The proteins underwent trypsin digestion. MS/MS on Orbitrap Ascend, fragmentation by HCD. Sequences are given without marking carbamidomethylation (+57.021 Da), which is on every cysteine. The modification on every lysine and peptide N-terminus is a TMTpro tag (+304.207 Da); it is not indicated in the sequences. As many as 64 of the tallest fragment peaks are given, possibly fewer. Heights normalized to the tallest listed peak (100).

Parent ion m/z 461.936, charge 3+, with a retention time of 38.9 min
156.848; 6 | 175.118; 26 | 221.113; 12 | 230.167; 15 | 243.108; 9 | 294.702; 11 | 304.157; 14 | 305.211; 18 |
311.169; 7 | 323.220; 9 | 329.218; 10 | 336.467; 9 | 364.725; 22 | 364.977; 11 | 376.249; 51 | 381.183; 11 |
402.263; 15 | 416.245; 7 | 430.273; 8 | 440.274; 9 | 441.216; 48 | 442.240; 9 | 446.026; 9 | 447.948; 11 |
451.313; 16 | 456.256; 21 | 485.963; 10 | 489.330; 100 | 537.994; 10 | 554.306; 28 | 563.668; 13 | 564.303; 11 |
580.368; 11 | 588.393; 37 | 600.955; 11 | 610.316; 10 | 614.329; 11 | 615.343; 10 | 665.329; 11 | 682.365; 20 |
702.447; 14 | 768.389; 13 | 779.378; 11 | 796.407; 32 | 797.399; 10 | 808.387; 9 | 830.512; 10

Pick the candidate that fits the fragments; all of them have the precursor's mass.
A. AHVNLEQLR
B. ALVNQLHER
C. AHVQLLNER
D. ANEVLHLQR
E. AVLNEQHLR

Candidate B. Number of matched b and y ions: 2 for A, 12 for B, 3 for C, 2 for D and 6 for E.

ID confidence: 0.99
Peak labels: 175.118 -> y1, 221.113 -> y3(2+), 243.108 -> internal NQ, 304.157 -> y2, 305.211 -> cleaved tag, 376.249 -> b1, 441.216 -> y3, 456.256 -> p-NH3(3+), 489.330 -> b2, 554.306 -> y4, 588.393 -> b3, 665.329 -> y5-NH3, 682.365 -> y5, 702.447 -> b4, 779.378 -> y6-NH3, 796.407 -> y6, 830.512 -> b5